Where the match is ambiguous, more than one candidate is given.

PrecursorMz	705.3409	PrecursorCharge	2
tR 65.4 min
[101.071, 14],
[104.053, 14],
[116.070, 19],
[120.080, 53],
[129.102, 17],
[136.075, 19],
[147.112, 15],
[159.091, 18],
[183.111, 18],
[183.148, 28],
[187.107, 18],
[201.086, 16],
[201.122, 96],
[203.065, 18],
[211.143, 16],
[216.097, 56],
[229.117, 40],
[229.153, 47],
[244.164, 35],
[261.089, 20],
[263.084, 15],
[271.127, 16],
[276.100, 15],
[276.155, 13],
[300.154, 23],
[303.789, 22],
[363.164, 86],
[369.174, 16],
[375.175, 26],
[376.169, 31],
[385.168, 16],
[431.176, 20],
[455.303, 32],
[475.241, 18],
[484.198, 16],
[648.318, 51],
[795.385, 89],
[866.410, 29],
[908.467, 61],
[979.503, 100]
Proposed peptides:
  DSN[+0.9840]LALFGSDLEK	0.50
  DSN[+0.9840]LALFGSDIEK	0.50
These differ only by I and L, which have the same mass.
Fragment assignments, assuming the first: 120.080 (F immonium), 129.102 (y1-18), 147.112 (y1), 203.065 (b2), 276.155 (y2), 300.154 (int. N[+0.9840]LA), 431.176 (b4), 484.198 (b5-18), 648.318 (y6), 795.385 (y7), 908.467 (y8), 979.503 (y9)

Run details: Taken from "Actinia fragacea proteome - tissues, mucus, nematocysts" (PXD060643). Sample source (organism): Actinia fragacea. Experimental condition: extract: SDT buffer protein extract, trypsin digest. Digested with trypsin. The instrument in this experiment was Q Exactive HF; ions were fragmented by HCD.